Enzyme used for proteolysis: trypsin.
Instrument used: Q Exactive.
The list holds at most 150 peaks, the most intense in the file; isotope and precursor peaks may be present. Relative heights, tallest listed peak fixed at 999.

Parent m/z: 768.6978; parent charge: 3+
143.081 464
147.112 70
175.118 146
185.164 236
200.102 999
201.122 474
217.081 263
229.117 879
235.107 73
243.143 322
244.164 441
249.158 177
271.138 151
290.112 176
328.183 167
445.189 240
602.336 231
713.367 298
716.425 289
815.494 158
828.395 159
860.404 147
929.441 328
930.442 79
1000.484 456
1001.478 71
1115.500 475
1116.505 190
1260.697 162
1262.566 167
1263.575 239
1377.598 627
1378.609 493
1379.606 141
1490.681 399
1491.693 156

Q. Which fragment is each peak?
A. 147.112 y1 +K, 244.164 y2 +P, 713.367 y6, 828.395 y7 +D, 929.441 y8 +T, 1000.484 y9 +A, 1115.500 y10 +D, 1262.566 y11 +F, 1377.598 y12 +D, 1490.681 y13 +I, 143.081 b2 +AA, 200.102 b3 +G, 271.138 b4 +A, 243.143 a4, 201.122 int EV-CO, 217.081 int SE, 229.117 int EV, 328.183 int VEV, 445.189 int SEVE, 930.442 y8 M+1, 1116.505 y10 M+1, 1263.575 y11 M+1, 1378.609 y12 M+1, 1379.606 y12 M+2, 1491.693 y13 M+1

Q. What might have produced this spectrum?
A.
1. AAGASEVEVIDFDATDFANHPK (99%)